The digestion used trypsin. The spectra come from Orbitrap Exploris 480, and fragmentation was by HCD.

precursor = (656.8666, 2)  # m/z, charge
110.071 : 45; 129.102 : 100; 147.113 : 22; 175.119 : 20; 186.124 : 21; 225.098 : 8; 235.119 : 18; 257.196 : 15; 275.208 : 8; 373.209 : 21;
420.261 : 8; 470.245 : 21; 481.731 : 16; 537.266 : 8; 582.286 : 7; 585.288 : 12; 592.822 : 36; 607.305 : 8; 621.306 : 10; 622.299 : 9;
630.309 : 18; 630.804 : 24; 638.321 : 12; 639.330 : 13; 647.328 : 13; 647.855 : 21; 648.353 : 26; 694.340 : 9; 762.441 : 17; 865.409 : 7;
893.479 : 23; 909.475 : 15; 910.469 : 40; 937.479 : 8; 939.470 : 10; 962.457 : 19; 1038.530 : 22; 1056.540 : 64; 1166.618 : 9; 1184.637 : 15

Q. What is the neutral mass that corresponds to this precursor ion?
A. Mass (neutral) 1311.719 Da, computed as (m/z − 1.00728) × 2.

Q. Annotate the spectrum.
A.
129.102: y1-18
1056.540: y9
592.822: y10^2
648.353: precursor-17^2
893.479: y8
1038.530: b9
147.113: y1
373.209: y7-17^2
762.441: y7
257.196: b2
1184.637: y10
1166.618: b10
420.261: b3
275.208: y2
937.479: b8

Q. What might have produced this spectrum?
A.
  KKYMGSELTKK: 0.99

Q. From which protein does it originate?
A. D-3-phosphoglycerate dehydrogenase (Amuc_0705, B2UQ07), residues 130 to 140.

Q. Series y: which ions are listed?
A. y1, y2, y7, y8, y9 and y10.